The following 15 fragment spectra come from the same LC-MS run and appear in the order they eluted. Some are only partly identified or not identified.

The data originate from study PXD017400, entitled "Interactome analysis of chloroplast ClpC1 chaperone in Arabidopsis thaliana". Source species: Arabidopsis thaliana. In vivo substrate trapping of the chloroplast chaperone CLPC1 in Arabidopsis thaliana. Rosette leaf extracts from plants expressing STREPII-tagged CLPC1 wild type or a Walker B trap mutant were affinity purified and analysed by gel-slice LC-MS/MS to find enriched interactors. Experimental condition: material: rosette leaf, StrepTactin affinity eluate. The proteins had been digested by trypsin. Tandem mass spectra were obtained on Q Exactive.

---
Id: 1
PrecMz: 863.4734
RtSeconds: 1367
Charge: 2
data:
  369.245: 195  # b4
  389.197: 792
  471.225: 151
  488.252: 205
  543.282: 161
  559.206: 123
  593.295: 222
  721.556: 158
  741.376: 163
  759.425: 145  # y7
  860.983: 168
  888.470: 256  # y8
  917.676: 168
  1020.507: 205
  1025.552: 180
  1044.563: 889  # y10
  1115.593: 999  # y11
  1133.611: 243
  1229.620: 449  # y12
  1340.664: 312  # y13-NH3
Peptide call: ALIAQNAGVEGEVVVEK [90%]
Molecular formula: C75H128N20O26 | Share of listed intensity explained: 52% | Measured neutral mass: 1724.932 Da | Order not fixed by the main ion series: A1-A4, G8-V9, G11-K17

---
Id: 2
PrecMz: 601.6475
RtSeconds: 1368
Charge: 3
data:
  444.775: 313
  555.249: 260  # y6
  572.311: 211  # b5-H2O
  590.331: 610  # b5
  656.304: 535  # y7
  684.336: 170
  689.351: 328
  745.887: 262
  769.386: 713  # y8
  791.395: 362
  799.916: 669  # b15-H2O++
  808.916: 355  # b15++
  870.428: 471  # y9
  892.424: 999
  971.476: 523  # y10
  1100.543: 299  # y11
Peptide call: VKFNTLETTLTHSSGPA [99%]
Molecular formula: C79H127N21O27 | Share of listed intensity explained: 66% | Measured neutral mass: 1801.921 Da | Order not fixed by the main ion series: V1-T5, H12-G15, P16-A17

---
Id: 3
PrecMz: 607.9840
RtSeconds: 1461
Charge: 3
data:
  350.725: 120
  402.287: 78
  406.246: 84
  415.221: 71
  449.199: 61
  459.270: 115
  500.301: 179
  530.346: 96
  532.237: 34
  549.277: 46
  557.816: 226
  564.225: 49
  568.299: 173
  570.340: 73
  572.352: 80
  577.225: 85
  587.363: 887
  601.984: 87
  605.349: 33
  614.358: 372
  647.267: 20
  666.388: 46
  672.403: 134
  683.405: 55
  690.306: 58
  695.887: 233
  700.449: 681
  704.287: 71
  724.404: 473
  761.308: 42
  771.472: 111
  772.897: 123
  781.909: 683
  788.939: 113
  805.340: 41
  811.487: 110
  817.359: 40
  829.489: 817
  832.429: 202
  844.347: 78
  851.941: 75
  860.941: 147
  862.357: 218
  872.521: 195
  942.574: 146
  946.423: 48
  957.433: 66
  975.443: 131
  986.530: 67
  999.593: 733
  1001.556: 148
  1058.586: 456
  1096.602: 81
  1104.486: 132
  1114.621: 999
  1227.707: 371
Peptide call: no reliable match
Measured neutral mass: 1820.930 Da

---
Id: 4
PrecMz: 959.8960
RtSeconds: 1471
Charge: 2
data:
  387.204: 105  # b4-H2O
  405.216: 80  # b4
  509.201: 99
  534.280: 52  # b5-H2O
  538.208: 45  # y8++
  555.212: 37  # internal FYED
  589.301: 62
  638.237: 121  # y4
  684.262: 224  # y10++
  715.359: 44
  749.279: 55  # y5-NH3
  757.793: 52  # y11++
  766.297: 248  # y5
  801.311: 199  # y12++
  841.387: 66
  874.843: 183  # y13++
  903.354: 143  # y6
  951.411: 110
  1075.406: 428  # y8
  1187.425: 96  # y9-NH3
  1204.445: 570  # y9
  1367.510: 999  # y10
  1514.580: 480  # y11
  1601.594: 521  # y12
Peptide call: GLFSFYEDGHQE[Methyl]C[Carbamidomethyl]C[Carbamidomethyl]R [45%] or GLFSFYEDGHQEC[Carbamidomethyl]C[Carbamidomethyl]R[Methyl] [45%]
Positional isomers that this scan does not fully resolve.
Measured neutral mass: 1917.777 Da

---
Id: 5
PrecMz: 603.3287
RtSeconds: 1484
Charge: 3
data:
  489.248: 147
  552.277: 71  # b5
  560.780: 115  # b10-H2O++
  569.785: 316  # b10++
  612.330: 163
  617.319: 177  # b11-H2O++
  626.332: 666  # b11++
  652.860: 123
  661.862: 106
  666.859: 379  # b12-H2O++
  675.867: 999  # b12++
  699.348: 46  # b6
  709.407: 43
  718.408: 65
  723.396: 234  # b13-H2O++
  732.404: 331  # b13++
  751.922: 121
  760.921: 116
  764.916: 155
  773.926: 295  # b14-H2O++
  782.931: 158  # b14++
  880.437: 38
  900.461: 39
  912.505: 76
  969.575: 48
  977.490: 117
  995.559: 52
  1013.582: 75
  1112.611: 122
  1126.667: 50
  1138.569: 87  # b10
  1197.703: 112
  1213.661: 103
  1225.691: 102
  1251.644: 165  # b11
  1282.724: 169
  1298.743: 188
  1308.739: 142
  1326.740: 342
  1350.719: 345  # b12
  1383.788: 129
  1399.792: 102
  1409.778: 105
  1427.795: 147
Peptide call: HTEALFGRPEIVITPQ [85%]
Molecular formula: C82H130N22O24 | Share of listed intensity explained: 57% | Measured neutral mass: 1806.964 Da | Order not fixed by the main ion series: H1-L5, G7-E10, P15-Q16

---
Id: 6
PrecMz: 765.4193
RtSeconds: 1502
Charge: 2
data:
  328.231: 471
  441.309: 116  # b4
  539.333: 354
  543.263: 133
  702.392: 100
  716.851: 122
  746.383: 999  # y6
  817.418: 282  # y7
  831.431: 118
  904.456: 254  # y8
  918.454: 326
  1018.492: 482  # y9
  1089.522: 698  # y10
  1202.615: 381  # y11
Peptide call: TIILANSAPW[Dioxidation]INGK [35%]
Measured neutral mass: 1528.824 Da

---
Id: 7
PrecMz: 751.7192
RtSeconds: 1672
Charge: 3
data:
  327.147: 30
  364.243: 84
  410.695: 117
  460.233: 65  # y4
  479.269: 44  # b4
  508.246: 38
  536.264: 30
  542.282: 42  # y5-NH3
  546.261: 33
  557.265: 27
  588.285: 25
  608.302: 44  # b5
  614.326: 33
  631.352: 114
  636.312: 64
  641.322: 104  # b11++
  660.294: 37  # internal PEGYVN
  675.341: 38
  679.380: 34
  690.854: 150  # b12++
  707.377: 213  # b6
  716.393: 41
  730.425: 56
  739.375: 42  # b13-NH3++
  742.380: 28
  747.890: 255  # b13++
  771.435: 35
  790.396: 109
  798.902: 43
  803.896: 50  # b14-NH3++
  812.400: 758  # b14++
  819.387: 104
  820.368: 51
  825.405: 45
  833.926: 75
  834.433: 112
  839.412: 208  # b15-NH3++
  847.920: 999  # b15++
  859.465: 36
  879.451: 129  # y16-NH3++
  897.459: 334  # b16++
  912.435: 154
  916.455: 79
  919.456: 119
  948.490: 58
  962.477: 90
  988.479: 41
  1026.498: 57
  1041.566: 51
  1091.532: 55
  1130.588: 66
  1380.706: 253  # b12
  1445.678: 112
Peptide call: LHLDEVKPEGYVNEAVEQIA [90%]
Molecular formula: C100H157N25O34 | Share of listed intensity explained: 62% | Measured neutral mass: 2252.136 Da | Order not fixed by the main ion series: L1-D4, K7-Y11, E17-A20

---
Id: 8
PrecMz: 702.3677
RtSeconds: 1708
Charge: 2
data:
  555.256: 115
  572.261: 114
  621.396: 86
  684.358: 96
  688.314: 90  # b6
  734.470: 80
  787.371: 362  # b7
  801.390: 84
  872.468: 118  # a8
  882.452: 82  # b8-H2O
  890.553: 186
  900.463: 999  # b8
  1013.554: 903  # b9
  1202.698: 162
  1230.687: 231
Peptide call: SKDIEDVLILSGD [85%]
Molecular formula: C60H102N14O24 | Share of listed intensity explained: 69% | Measured neutral mass: 1402.721 Da | Order not fixed by the main ion series: S1-D6, L10-D13

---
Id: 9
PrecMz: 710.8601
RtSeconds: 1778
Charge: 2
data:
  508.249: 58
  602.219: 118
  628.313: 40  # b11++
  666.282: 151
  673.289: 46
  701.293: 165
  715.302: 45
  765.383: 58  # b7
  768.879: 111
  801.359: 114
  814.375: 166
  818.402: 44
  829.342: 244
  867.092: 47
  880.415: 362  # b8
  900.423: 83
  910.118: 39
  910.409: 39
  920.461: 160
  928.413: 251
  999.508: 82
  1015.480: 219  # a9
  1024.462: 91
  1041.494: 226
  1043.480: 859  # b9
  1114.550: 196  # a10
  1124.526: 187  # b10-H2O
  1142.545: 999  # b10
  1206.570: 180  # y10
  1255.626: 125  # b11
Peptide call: TINIGEHDYVLF [99%]
Molecular formula: C66H97N15O20 | Share of listed intensity explained: 59% | Protein: Pollen Ole e 1 allergen and extensin family protein (At2g34700, A0A178W0Z3) | Taxon: Arabidopsis thaliana | Measured neutral mass: 1419.706 Da | Order not fixed by the main ion series: T1-I2, N3-H7

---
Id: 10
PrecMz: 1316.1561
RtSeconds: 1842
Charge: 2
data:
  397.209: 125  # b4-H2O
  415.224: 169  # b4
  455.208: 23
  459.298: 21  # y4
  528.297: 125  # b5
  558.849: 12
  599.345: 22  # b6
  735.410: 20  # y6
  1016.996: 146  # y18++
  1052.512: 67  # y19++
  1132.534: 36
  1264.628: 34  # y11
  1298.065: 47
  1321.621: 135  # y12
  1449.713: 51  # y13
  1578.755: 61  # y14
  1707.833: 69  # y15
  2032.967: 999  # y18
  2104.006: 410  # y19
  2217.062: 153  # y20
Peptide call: [Acetyl]-ASTLIAPEVEEKGGEVEDFEQLAK [40%]
Measured neutral mass: 2630.298 Da

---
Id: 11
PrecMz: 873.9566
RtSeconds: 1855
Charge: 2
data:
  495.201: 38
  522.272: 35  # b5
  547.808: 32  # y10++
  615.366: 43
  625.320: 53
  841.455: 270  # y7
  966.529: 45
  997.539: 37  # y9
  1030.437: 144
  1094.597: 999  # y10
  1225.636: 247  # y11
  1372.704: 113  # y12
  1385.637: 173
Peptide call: GGFLFMPGVPEAIQRQ [90%]
Molecular formula: C80H123N21O21S | Share of listed intensity explained: 78% | Protein: Oil body-associated protein 1A (OBAP1A, Q9ZVY7) | Taxon: Arabidopsis thaliana | Measured neutral mass: 1745.899 Da | Order not fixed by the main ion series: G1-L4, G8-V9, P10-Q16

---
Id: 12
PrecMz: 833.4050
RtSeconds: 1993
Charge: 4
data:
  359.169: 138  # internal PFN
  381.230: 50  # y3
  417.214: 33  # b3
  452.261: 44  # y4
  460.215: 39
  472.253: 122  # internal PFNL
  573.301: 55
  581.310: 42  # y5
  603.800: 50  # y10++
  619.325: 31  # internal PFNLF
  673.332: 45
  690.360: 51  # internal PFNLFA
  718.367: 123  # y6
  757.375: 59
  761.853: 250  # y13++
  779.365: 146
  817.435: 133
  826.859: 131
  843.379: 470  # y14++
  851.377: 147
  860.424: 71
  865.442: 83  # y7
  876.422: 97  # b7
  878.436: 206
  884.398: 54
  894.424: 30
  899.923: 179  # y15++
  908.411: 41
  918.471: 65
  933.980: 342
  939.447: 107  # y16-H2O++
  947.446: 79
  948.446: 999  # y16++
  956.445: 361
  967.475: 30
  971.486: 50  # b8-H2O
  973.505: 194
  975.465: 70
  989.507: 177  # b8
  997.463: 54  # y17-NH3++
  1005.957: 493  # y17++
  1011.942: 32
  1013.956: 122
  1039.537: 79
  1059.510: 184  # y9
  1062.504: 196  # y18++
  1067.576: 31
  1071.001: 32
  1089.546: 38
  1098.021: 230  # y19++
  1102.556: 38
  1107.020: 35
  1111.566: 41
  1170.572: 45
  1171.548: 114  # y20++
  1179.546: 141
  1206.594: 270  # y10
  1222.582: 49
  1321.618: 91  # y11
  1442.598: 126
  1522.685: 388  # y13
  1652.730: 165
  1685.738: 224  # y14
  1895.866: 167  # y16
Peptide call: TLW[Oxidation]TPFNLFAIDPIYSNDFGHFHEAHPK [70%]
Measured neutral mass: 3329.591 Da

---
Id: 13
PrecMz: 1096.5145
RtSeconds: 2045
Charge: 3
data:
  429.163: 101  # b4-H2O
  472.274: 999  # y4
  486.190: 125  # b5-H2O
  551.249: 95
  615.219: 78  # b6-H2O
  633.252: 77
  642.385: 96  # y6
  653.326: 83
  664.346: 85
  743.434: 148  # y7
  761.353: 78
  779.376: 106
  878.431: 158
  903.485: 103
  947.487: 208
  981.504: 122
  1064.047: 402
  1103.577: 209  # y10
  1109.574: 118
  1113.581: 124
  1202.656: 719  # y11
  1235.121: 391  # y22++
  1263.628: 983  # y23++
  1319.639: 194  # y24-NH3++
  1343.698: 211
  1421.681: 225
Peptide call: ESETGEEGPM[Oxidation]VTESDIQHIVSSWTGIPVEK [55%]
Measured neutral mass: 3286.522 Da

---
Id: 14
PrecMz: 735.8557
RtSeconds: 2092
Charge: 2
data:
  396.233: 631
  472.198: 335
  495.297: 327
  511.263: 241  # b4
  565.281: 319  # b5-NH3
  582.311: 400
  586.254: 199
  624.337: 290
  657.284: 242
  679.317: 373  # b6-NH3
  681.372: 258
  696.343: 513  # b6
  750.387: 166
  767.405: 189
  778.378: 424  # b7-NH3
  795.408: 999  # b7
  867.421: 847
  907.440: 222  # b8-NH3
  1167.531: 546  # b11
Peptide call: WNPLANVEGADVW [90%]
Molecular formula: C68H95N17O20 | Share of listed intensity explained: 48% | Measured neutral mass: 1469.697 Da | Order not fixed by the main ion series: W1-L4, A5-N6, E8-D11, V12-W13

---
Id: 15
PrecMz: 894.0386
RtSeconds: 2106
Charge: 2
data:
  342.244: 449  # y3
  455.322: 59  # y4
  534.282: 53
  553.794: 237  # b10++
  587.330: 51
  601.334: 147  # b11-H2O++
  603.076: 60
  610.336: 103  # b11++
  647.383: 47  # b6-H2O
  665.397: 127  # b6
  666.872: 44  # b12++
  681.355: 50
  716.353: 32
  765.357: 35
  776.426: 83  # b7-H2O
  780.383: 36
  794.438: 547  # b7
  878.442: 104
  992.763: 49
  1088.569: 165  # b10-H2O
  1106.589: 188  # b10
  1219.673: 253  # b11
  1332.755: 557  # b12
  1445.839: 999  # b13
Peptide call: IHSITLEPNTILLPLL [90%]
Molecular formula: C84H143N19O23 | Share of listed intensity explained: 89% | Measured neutral mass: 1786.063 Da | Order not fixed by the main ion series: I1-L6, P8-T10, P14-L16